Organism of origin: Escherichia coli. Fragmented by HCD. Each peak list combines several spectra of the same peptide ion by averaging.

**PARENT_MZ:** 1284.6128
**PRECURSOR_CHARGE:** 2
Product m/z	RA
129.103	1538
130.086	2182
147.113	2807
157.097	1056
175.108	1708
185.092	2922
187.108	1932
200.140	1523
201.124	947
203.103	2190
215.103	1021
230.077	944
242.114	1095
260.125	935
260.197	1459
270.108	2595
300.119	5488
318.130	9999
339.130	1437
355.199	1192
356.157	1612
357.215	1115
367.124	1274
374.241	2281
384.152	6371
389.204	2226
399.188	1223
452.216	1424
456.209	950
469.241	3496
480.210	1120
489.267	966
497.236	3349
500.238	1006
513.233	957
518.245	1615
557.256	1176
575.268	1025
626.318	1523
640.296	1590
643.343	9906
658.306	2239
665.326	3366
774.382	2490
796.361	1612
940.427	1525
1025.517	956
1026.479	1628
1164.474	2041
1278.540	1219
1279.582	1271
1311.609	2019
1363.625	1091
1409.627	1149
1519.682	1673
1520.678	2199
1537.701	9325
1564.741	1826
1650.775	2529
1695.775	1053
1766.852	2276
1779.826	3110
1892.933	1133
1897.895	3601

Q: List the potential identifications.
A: TTDVTGTIELPEGVEMVMPGDNIK, carrying a sodium ion in place of a proton (+21.982 Da) at an undetermined site [99%]

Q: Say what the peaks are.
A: 147.113 y1; 260.197 y2; 374.241 y3; 665.326 y6; 796.361 y7; 1026.479 y9; 1311.609 y12; 1537.701 y14; 1650.775 y15; 1779.826 y16; 1892.933 y17; 203.103 b2; 318.130 b3; 518.245 b5; 575.268 b6; 129.103 y1-H2O; 130.086 y1-NH3; 357.215 y3-NH3; 1519.682 y14-H2O; 1520.678 y14-NH3; 185.092 b2-H2O; 300.119 b3-H2O; 399.188 b4-H2O; 500.238 b5-H2O; 557.256 b6-H2O; 658.306 b7-H2O; 175.108 a2; 157.097 int GV; 187.108 int DV-CO; 201.124 int VT; 215.103 int DV; 242.114 int TGT-H2O; 260.125 int TGT

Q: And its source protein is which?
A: Elongation factor Tu 2 (tufB, P0CE48), residues 335 to 358; number of other genes with the same peptide: 1.

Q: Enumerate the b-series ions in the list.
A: b2, b3, b5 and b6.

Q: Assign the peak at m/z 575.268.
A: m/z 575.268, ion b6, the first 6 residues (TTDVTG), charge 1+.

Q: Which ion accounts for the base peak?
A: m/z 318.130, ion b3, the first 3 residues (TTD), charge 1+.